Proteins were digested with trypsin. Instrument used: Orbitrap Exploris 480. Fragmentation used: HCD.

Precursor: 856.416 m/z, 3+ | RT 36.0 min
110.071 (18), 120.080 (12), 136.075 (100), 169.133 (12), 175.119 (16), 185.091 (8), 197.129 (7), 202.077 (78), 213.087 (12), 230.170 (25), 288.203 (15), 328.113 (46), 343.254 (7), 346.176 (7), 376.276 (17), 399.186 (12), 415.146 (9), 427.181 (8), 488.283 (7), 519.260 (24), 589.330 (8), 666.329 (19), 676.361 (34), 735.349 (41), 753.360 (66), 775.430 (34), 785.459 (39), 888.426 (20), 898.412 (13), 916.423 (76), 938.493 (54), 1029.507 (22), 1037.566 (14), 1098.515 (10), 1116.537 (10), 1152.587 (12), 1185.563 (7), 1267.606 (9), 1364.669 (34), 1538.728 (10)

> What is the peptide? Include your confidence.
- [TMT6plex]-SSDFSYISSPDDVYVSTAQ[Deamidated]IR	firm

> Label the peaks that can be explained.
120.080 (F immonium); 136.075 (Y immonium); 175.119 (y1); 185.091 (int. SP); 213.087 (int. PD); 230.170 (cleaved tag); 288.203 (y2); 328.113 (int. PDD); 415.146 (int. SPDD); 427.181 (int. PDDV); 488.283 (y4); 519.260 (b3); 589.330 (y5); 666.329 (b4); 676.361 (y6); 735.349 (b5-H2O); 753.360 (b5); 775.430 (y7); 888.426 (a6); 898.412 (b6-H2O); 916.423 (b6); 938.493 (y8); 1029.507 (b7); 1037.566 (y9); 1116.537 (b8); 1152.587 (y10); 1185.563 (b9-H2O); 1267.606 (y11); 1364.669 (y12); 1538.728 (y14)